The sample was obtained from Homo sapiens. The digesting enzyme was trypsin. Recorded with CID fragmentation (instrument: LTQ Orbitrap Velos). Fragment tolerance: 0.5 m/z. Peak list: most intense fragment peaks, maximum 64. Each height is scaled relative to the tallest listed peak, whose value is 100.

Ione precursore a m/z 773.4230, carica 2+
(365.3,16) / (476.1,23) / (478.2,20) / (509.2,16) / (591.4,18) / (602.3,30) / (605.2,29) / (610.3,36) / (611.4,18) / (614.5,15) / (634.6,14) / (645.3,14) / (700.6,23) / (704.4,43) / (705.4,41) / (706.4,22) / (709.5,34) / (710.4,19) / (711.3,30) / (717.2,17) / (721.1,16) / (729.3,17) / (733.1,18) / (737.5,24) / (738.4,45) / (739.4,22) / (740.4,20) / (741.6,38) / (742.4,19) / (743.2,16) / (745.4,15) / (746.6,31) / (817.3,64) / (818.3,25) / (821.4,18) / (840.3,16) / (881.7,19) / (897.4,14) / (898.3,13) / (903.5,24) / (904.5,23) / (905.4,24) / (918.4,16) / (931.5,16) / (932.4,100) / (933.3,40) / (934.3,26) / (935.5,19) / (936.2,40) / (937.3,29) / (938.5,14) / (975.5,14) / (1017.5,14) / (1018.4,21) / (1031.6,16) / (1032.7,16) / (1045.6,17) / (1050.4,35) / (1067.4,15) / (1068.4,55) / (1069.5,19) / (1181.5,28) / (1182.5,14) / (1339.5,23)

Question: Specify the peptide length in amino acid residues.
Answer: Peptide length = 12 residues.

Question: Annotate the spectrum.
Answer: 476.1 -> y3; 605.2 -> y4; 704.4 -> y5; 817.3 -> y6; 932.4 -> y7; 1068.4 -> y8; 1181.5 -> y9; 591.4 -> y9^2; 478.2 -> b4; 614.5 -> b5; 729.3 -> b6; 711.3 -> b6-H2O; 365.3 -> b3 or b6^2; 818.3 -> y6 M+1; 933.3 -> y7 M+1; 1069.5 -> y8 M+1; 1182.5 -> y9 M+1

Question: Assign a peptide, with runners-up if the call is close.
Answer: K[Label:13C(6)15N(2)]DILK[Label:13C(6)15N(2)]DLVEMC[Carbamidomethyl]R[Label:13C(6)15N(4)]
P(correct): 99%

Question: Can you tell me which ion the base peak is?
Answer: At m/z 932.4: y7, corresponding to the last 7 residues (DLVEMCR), charge 1+.

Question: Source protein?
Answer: Vacuolar protein sorting-associated protein 35 (VPS35, Q96QK1), residues 127 to 138.

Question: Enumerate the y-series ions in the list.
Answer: y3, y4, y5, y6, y7, y8 and y9.